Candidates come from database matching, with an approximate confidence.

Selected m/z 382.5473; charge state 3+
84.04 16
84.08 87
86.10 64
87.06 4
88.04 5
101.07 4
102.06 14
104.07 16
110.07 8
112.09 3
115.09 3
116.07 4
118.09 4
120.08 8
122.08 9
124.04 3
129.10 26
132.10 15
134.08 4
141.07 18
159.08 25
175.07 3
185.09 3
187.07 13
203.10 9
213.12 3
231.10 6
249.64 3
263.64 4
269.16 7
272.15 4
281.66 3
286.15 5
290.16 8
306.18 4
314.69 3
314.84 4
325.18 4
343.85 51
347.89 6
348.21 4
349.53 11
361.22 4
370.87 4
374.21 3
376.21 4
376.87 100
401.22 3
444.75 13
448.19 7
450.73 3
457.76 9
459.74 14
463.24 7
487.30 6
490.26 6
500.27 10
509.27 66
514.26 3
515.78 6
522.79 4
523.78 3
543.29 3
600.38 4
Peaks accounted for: 118.09: y1 | 361.22: y3 | 490.26: y4 | 444.75: y7^2+ | 509.27: y8^2+ | 543.29: b4 | 272.15: b4^2+ | 500.27: y8-18^2+ | 263.64: b4-17^2+ | 376.87: precursor-17^3+ | 84.04: imm. E-18 | 84.08: imm. K-17 | 86.10: imm. L/I | 102.06: imm. E | 112.09: imm. R-17
ID: KERELERSV (secure)
Mods: none
Molecular formula: C47H84N16O17
Monoisotopic mass: 1144.6200 Da
Bonds covered: 6 of 8
Protein: Atrophin-1 (ATN1, P54259)
Organism: Homo sapiens

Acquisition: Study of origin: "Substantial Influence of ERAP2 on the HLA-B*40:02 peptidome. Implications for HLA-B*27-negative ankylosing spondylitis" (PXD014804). Sampled organism(s): Homo sapiens. The sample: strain: HMy2.C1R transfected with HLA-B*40:02; material: B lymphoblastoid cells; extract: HLA class I-bound peptides (W6/32 immunoaffinity, acid elution). Enzyme field: none; sample not digested. Which instrument and fragmentation? Q Exactive and HCD.